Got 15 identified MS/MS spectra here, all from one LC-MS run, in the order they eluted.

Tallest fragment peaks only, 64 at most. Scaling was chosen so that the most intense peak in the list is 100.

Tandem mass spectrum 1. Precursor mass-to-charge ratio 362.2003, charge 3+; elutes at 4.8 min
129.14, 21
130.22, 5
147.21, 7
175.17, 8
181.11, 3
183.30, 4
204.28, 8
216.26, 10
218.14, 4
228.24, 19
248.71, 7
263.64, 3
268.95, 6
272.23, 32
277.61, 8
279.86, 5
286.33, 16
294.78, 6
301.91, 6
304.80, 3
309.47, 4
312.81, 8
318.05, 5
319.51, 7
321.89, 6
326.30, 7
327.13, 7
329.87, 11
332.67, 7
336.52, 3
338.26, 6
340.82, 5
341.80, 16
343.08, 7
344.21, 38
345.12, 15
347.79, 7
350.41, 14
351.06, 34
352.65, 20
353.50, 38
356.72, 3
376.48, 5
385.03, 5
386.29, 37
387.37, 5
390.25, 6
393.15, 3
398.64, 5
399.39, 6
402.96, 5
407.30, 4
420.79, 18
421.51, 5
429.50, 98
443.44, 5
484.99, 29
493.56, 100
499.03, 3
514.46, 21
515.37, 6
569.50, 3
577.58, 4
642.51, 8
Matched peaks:
ion	m/z
y1	175.17
y2	272.23
y3	386.29
y4	514.46
y5	642.51
y7++	429.50
y8++	493.56
b2	228.24
b5++	286.33
b6++	350.41
b7++	407.30
y3 M+1	387.37
y4 M+1	515.37
Peptide call: VKSQQQNPR
Certainty: near certain
Lower-ranked matches: none close
Bond coverage: 7 of 8

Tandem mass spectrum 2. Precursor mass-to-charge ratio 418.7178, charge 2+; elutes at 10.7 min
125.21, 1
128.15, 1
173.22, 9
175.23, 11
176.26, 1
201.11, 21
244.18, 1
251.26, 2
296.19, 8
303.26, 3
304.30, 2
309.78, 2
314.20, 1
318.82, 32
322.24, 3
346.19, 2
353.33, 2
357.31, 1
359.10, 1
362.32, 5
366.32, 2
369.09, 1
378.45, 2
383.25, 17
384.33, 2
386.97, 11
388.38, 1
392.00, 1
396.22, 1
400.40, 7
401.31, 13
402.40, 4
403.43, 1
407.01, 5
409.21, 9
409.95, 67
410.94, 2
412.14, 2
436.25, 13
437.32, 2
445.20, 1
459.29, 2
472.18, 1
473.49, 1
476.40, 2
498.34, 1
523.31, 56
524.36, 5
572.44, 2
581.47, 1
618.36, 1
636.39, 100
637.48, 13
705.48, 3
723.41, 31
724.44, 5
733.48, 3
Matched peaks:
ion	m/z
y1	175.23
y2	322.24
y3	436.25
y4	523.31
y5	636.39
y5++	318.82
y6	723.41
y6++	362.32
b2	201.11
b4	401.31
y5-H2O++	309.78
y6-H2O	705.48
b3-H2O	296.19
b4-H2O	383.25
a2	173.22
precursor-H2O++	409.95
b4-H2O M+1	384.33
b4 M+1	402.40
y3 M+1	437.32
y4 M+1	524.36
y5 M+1	637.48
y6 M+1	724.44
Peptide call: ISLSNM(ox)R
Certainty: near certain
Lower-ranked matches: none close
Bond coverage: 6 of 6; Source protein: Aminopeptidase N (A0A8W8MFB7); Organism: Magallana gigas

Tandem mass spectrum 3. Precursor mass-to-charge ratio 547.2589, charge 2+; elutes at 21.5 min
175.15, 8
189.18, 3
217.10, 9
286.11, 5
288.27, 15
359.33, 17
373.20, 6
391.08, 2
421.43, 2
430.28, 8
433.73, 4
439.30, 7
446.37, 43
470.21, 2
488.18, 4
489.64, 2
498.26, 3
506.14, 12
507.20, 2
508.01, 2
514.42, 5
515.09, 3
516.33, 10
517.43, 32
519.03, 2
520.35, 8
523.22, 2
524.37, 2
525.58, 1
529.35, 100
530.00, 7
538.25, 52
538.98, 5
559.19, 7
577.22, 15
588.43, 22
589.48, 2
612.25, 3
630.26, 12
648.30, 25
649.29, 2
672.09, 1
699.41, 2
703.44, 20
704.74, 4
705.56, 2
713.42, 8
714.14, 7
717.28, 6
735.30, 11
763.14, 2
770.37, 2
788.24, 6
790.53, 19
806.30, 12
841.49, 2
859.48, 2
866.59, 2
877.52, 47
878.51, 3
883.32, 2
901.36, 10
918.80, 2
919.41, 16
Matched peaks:
ion	m/z
y1	175.15
y2	288.27
y3	359.33
y4	446.37
y5	517.43
y6	588.43
y7	703.44
y8	790.53
y9	877.52
y9++	439.30
b2	217.10
b5	506.14
b6	577.22
b7	648.30
b8	735.30
b9	806.30
b10	919.41
y9-H2O	859.48
y9-H2O++	430.28
b3-H2O	286.11
b4-H2O	373.20
b5-H2O	488.18
b6-H2O	559.19
b7-H2O	630.26
b8-H2O	717.28
b10-H2O	901.36
a2	189.18
precursor-H2O++	538.25
b5 M+1	507.20
y6 M+1	589.48
b7 M+1	649.29
y9 M+1	878.51
Peptide call: DTSSDAASAIR
Certainty: near certain
Lower-ranked matches: none close
Bond coverage: 9 of 10

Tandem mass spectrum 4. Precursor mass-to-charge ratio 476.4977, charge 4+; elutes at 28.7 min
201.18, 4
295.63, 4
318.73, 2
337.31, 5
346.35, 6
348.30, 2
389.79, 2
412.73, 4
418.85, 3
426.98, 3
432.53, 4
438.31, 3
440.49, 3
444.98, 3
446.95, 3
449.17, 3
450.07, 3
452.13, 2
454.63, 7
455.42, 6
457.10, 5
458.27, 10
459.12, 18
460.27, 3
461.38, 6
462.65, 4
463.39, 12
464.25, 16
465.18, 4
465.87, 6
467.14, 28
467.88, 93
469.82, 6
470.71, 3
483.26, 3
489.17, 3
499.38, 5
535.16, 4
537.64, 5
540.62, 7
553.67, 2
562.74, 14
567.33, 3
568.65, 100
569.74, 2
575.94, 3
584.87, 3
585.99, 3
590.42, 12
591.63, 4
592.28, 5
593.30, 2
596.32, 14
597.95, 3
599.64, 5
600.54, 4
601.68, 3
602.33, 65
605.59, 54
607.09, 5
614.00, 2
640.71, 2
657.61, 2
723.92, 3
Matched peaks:
ion	m/z
y5	590.42
y8++	459.12
y14+++	568.65
y15+++	602.33
b2	201.18
b5	567.33
Peptide call: VTTHQQEYPKTPFAQK
Certainty: near certain
Lower-ranked matches: none close
Bond coverage: 5 of 15

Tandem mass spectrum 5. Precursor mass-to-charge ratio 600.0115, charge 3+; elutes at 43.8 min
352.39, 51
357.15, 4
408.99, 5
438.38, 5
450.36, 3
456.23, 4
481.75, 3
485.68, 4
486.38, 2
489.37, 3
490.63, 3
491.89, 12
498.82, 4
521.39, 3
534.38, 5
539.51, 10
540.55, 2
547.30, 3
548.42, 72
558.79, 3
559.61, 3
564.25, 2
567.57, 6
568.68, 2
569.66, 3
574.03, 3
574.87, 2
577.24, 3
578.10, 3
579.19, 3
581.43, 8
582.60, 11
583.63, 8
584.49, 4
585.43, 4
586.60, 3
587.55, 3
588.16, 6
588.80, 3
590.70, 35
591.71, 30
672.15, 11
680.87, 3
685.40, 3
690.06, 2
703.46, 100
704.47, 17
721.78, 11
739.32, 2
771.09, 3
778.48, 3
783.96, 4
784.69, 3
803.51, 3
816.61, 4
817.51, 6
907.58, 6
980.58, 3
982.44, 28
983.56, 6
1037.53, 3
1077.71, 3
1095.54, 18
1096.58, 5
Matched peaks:
ion	m/z
y7	703.46
y7++	352.39
y8	816.61
y14++	721.78
y15++	771.09
b4	357.15
b5	456.23
b10	982.44
b10++	491.89
b11	1095.54
b11++	548.42
b11-H2O++	539.51
y13++ or b14-H2O++	672.15
y7 M+1	704.47
b10 M+1	983.56
b11 M+1	1096.58
Peptide call: GSIVVQNGQVLPPAPPPK
Certainty: very likely
Lower-ranked matches: none close
Bond coverage: 5 of 17; Source protein: NAD(P) transhydrogenase, mitochondrial (CGI_10012611, K1QU53); Organism: Magallana gigas

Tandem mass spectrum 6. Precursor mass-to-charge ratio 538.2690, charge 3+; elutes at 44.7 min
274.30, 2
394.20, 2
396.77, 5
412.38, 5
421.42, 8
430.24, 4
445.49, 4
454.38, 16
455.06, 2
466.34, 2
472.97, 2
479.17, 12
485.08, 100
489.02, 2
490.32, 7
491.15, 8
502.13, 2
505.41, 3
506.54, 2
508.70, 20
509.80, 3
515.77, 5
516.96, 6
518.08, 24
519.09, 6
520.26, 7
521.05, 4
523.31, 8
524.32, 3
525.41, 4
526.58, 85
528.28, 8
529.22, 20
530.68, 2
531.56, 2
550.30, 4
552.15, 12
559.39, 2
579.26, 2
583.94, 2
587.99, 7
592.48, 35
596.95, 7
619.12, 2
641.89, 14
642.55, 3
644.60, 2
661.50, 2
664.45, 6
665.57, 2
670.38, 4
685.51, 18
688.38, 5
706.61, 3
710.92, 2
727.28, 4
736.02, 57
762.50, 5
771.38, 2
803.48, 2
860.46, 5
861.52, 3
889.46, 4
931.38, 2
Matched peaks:
ion	m/z
y2	274.30
y3	421.42
y4	550.30
y5	664.45
y7++	454.38
y9++	592.48
y10++	641.89
y11++	685.51
y12++	736.02
y13++	771.38
b5	430.24
y12-H2O+++	485.08
y13-H2O+++	508.70
y5 M+1	665.57
Peptide call: AATSVFEDKNEFVR
Certainty: near certain
Lower-ranked matches: none close
Bond coverage: 10 of 13

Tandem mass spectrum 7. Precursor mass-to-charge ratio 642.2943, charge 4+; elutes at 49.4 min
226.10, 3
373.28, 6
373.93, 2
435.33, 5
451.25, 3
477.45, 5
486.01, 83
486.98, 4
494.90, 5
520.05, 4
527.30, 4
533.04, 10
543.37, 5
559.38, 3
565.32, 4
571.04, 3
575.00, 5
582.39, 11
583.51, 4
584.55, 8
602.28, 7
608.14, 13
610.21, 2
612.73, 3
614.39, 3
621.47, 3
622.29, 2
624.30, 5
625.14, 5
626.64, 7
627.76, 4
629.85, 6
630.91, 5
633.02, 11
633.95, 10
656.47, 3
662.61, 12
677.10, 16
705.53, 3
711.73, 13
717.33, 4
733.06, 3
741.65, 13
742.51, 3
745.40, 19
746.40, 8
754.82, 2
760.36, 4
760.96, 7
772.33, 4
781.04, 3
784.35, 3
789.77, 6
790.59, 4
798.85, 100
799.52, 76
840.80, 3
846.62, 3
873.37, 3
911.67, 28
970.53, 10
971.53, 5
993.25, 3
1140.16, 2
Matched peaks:
ion	m/z
y3	435.33
y4	582.39
y5	745.40
y6	873.37
y7	970.53
y7++	486.01
b10++	584.55
b13++	741.65
b14++	798.85
b14+++	533.04
b16++	911.67
b17+++	662.61
b18+++	711.73
b19++	1140.16
b16+++ or y9++	608.14
b12++ or y17+++	677.10
y4 M+1	583.51
y5 M+1	746.40
y7 M+1	971.53
Peptide call: M(ox)KDFGDKVTEGQEDPQYM(ox)FLR
Certainty: near certain
Lower-ranked matches: none close
Bond coverage: 8 of 20

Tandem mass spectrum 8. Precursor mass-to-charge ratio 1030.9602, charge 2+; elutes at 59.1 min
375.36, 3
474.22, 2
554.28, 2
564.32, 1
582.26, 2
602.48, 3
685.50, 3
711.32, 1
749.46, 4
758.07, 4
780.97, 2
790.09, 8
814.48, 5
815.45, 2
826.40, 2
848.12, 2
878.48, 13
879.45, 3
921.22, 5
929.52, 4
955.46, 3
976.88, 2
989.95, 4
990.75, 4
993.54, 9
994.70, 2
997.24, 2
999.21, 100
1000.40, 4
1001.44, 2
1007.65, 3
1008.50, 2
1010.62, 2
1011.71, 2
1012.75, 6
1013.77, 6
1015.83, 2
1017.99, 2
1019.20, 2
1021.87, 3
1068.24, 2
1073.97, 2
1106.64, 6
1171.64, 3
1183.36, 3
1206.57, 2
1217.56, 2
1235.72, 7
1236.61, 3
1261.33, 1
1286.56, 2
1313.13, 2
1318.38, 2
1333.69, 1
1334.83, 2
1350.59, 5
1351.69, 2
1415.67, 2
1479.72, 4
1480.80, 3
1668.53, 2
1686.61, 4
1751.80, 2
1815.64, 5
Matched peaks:
ion	m/z
y3	375.36
y5	602.48
y6	749.46
y7	878.48
y8	993.54
y9	1106.64
y10	1235.72
y11	1350.59
y12	1479.72
y13++	790.09
y15++	921.22
b8	955.46
b10	1183.36
b14	1686.61
b15	1815.64
y10-H2O	1217.56
y7 M+1	879.45
y8 M+1	994.70
y10 M+1	1236.61
y11 M+1	1351.69
y12 M+1	1480.80
Peptide call: GYFDVEDEIDEM(ox)KVEAR
Certainty: near certain
Lower-ranked matches: none close
Bond coverage: 12 of 16

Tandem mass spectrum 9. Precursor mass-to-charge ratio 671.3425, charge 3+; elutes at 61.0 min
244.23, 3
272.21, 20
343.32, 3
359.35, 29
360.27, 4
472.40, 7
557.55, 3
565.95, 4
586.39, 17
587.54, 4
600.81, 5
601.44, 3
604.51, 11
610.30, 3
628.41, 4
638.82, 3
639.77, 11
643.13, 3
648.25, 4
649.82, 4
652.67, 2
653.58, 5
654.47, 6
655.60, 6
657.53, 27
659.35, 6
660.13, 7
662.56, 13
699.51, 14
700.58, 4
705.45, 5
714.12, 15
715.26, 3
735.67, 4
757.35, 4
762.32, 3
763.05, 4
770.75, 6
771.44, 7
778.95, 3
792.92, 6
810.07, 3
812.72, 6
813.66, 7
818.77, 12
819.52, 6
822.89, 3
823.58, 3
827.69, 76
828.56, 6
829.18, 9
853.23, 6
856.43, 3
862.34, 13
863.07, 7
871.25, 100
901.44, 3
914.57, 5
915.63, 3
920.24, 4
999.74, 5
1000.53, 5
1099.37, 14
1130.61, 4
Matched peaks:
ion	m/z
y2	272.21
y3	359.35
y4	472.40
y5	586.39
y6	699.51
y7	812.72
y16++	914.57
b11++	600.81
b12++	657.53
b13++	714.12
b15++	827.69
b16++	871.25
b15-H2O++	818.77
b16-H2O++ or b16-NH3++	862.34
y3 M+1	360.27
y5 M+1	587.54
y6 M+1	700.58
Peptide call: SPHM(ox)DISTSDLILNISPR
Certainty: very likely
Lower-ranked matches: none close
Bond coverage: 7 of 17

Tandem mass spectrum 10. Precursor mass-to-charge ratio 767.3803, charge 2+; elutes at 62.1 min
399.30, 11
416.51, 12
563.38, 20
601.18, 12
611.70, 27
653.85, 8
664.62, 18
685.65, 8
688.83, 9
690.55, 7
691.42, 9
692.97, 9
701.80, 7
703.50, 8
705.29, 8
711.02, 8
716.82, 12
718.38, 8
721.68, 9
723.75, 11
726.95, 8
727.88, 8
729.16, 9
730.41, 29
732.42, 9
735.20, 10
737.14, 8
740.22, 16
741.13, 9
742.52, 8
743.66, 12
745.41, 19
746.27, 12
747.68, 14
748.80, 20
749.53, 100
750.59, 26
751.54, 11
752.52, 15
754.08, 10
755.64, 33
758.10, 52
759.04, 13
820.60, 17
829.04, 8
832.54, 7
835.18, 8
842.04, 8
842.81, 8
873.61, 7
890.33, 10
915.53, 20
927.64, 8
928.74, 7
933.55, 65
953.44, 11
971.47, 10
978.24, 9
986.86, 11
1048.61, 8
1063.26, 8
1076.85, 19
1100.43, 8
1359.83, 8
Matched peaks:
ion	m/z
y3	416.51
y4	563.38
y5	664.62
y8	933.55
y9	1048.61
b4	399.30
b6	601.18
b10	971.47
b13	1359.83
y8-H2O	915.53
b8-NH3	752.52
b10-H2O	953.44
b11-H2O	1100.43
precursor-H2O++	758.10
Peptide call: (pyro)-QSISSDPATTFQLR
Certainty: near certain
Lower-ranked matches: none close
Bond coverage: 7 of 13

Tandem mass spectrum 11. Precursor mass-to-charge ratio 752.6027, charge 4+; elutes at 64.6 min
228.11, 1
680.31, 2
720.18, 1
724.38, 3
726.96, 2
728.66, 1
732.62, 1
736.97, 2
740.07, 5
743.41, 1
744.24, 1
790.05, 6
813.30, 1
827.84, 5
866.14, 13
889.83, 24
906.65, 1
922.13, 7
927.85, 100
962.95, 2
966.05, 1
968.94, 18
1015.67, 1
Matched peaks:
ion	m/z
y16+++	680.31
y19+++	790.05
y20+++	827.84
y21+++	866.14
y22+++	889.83
y23+++	927.85
b13-H2O++	740.07
Peptide call: NLNADIDTLREQLEEEQESKSDM(ox)QR
Certainty: very likely
Lower-ranked matches: none close
Bond coverage: 6 of 24; Source protein: Paramyosin (CGI_10025110, K1R1B3); Organism: Magallana gigas

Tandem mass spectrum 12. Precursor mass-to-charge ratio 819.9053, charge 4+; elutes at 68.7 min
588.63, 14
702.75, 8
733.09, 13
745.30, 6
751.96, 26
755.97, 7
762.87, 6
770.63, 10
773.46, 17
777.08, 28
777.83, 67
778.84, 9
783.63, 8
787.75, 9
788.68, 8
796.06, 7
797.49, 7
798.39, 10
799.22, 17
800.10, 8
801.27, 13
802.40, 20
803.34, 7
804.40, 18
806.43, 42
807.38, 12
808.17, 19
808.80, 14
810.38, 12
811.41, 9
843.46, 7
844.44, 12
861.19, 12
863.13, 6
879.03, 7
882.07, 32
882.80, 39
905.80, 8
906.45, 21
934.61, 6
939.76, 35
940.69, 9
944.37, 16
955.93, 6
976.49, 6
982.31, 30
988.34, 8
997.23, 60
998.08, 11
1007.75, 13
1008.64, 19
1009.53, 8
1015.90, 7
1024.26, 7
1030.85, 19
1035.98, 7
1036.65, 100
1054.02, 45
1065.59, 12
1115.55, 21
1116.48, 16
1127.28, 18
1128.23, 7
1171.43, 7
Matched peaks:
ion	m/z
y14++	777.08
y16++	882.07
y17++	939.76
y18++	997.23
y19++	1054.02
y20++	1127.28
y20+++	751.96
y27+++	1036.65
b10	1171.43
b16++	906.45
b8-H2O	843.46
b14-H2O++	797.49
b14++ or y21+++	806.43
Peptide call: AVYNNADIYM(ox)LDDPLSAVDSHVGKHIFQK
Certainty: very likely
Lower-ranked matches: none close
Bond coverage: 8 of 28

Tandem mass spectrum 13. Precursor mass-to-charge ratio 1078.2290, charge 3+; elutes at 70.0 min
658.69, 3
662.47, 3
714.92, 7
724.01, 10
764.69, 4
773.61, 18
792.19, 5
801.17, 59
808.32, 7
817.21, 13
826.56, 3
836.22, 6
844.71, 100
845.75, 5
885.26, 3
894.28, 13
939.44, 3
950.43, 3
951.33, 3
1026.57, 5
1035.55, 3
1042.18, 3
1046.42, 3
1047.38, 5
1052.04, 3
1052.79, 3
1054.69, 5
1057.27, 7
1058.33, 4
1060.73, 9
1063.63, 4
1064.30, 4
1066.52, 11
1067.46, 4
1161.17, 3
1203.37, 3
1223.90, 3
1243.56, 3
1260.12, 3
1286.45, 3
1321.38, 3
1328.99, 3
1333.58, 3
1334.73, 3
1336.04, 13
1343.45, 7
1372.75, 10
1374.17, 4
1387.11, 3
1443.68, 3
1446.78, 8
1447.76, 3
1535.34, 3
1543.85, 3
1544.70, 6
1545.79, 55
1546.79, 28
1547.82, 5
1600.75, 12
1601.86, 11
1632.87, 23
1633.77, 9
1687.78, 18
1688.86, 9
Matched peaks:
ion	m/z
y7	662.47
y16	1600.75
y16++	801.17
y17	1687.78
y17++	844.71
y18++	894.28
y19++	950.43
b12	1333.58
b13	1446.78
b13++	724.01
b14	1545.79
b14++	773.61
b15	1632.87
b15++	817.21
b28++	1443.68
b30++	1543.85
b12 M+1	1334.73
b13 M+1	1447.76
b14 M+1	1546.79
y16 M+1	1601.86
b15 M+1	1633.77
y17 M+1	1688.86
Peptide call: TVLEYANTGRDLLVSPPSTENSLLNSGGSLK
Certainty: very likely
Lower-ranked matches: none close
Bond coverage: 7 of 30

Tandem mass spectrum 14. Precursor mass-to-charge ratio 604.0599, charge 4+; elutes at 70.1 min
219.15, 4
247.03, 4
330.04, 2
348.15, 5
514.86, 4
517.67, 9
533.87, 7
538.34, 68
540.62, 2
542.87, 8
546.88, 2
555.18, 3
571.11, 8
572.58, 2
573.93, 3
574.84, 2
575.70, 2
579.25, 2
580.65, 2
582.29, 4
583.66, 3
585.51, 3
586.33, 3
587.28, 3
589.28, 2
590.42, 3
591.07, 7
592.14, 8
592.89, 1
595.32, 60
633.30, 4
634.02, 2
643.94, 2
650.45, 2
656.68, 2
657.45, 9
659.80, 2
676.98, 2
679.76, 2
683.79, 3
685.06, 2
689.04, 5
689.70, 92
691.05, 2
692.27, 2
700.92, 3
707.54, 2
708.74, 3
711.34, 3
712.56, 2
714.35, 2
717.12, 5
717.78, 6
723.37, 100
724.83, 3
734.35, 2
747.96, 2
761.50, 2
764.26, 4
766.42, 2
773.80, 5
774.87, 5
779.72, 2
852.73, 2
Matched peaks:
ion	m/z
y11++	657.45
y18+++	689.70
b2	247.03
b3	348.15
a2	219.15
y19+++ or b19+++	723.37
Peptide call: DMTPAQIDEVLKNHSEIVFAR
Certainty: very likely
Lower-ranked matches: none close
Bond coverage: 3 of 20; Source protein: Sodium/potassium-transporting ATPase subunit alpha (CGI_10005591, K1R0L4); Organism: Magallana gigas

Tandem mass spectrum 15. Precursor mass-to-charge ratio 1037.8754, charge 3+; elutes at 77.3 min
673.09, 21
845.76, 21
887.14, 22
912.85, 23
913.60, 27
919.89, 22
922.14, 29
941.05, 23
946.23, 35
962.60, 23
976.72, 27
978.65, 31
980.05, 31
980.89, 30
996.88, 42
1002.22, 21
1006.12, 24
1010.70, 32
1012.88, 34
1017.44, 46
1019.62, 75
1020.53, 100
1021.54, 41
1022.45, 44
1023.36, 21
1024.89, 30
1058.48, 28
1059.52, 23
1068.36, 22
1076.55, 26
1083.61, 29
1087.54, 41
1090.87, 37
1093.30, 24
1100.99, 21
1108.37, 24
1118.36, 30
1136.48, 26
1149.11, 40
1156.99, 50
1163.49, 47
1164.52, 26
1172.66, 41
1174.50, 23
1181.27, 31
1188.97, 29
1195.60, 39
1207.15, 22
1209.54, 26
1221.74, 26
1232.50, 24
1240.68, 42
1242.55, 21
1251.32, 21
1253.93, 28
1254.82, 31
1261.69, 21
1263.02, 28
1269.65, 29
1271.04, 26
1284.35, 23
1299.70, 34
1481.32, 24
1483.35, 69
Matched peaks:
ion	m/z
y10	1172.66
y16++	922.14
y17++	978.65
y19++	1083.61
y20++	1156.99
y21++	1221.74
b22++	1254.82
b26++	1483.35
b11 or y11-H2O	1269.65
Peptide call: NTILEVEFPLIEGQLQDIDVQLEQAEK
Certainty: very likely
Lower-ranked matches: none close
Bond coverage: 8 of 26

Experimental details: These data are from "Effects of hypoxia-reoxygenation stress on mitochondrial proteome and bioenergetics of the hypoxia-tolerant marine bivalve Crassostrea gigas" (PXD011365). Source organism: Magallana gigas. Recorded for this sample: material: gill mitochondria. The proteins underwent trypsin digestion. How were the ions fragmented? By CID. Low-resolution MS/MS; allow 0.5 m/z on fragment masses.